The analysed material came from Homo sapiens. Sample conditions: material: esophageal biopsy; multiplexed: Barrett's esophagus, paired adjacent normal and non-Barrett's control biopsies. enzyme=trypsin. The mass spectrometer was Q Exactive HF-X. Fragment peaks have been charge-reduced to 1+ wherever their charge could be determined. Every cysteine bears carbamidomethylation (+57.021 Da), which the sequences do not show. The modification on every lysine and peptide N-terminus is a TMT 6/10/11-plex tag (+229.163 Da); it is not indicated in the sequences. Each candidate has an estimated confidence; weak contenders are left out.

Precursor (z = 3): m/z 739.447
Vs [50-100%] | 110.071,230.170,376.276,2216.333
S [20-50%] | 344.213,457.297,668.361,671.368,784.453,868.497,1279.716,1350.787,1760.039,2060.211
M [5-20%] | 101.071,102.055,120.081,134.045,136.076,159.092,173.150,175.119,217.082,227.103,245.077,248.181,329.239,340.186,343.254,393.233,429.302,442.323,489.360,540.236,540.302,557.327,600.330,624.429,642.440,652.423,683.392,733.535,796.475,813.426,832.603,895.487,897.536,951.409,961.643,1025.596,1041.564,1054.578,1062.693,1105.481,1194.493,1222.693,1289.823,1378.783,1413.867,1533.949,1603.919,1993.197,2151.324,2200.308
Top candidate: NLPEIMNITEVKK
Est. probability: 99%
Modifications: only the fixed ones
Monoisotopic mass: 2215.3219 Da
Share of listed intensity explained: 40%
Bonds covered: 11 of 12
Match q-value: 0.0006
Source protein: EKC/KEOPS complex subunit TPRKB (TPRKB, Q9Y3C4)
Protein positions: 135-147
Taxon: Homo sapiens
Order not shown by the fragments: P3-E4
Explained peaks:
imm E 102.055
whole tag 230.170
internal LPE 340.186
b1 344.213
y1 376.276
a2 429.302
b2 457.297
b4 683.392
y2 733.535
b5 796.475
y3 832.603
y4 961.643
b7 1041.564
y5 1062.693
y7 1289.823
y9 1533.949
y11 1760.039
parent 2216.333